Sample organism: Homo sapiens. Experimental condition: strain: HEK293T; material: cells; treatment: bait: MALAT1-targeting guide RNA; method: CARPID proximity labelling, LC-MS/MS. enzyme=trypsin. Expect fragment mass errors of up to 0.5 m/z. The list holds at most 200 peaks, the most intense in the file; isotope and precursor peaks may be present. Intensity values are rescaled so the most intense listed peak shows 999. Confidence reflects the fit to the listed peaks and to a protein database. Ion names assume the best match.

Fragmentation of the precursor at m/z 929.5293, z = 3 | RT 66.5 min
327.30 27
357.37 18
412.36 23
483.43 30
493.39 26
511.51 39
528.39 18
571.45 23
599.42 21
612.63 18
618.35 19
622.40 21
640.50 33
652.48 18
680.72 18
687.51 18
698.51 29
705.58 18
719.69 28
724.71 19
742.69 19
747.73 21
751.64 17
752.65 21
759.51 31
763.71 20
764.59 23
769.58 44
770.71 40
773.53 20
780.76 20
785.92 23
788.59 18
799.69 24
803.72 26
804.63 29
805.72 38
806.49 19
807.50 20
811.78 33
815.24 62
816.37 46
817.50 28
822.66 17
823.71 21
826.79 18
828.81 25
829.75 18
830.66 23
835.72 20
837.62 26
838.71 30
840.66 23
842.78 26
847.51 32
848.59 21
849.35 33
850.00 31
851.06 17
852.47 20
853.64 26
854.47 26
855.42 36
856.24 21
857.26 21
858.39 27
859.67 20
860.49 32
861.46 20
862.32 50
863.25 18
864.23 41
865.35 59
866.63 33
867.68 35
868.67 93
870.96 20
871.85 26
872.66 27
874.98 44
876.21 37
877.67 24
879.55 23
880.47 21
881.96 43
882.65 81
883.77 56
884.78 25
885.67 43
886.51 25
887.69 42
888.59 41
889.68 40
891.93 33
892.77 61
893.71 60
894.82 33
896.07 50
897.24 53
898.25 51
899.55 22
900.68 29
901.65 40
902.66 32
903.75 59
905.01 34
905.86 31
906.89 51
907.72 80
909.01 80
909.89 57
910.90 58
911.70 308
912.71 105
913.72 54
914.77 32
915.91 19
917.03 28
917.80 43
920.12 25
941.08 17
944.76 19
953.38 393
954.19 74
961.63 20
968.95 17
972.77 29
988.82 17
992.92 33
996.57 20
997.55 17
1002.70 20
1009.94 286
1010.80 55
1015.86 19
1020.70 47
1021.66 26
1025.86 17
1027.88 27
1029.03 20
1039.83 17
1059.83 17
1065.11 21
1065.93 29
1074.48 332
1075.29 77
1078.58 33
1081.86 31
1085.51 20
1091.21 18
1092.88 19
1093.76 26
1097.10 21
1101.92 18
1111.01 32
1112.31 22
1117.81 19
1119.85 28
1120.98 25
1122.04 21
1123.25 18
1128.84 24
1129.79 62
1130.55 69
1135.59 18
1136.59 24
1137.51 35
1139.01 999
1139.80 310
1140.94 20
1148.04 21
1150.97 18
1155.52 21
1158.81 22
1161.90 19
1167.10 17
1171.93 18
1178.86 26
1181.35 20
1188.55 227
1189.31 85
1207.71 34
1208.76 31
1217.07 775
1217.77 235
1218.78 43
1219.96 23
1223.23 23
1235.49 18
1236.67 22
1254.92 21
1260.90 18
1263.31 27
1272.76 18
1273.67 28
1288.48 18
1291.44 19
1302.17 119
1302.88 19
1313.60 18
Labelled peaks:
- 571.45: y5
- 1020.70: y9
- 953.38: y17^2
- 1009.94: y18^2 +L
- 1074.48: y19^2 +Q(deam)
- 1139.01: y20^2 +E
- 1188.55: y21^2 +V
- 1217.07: y22^2 +G
- 1302.17: y24^2 +GL
- 882.65: b9
- 1078.58: b11 +PV
- 883.77: b9 M+1
- 1021.66: y9 M+1
Possible identities:
#1 ALGLGVEQ(deam)LPVVFEDVVLHQATILPK, 0.95
Modified residues: deamidation on Q8; Molecular formula: C130H212N30O37; Monoisotopic mass: 2785.5630 Da; Precursor error: +1.1 ppm; Share of listed intensity explained: 35%; Bond coverage: 10 of 25; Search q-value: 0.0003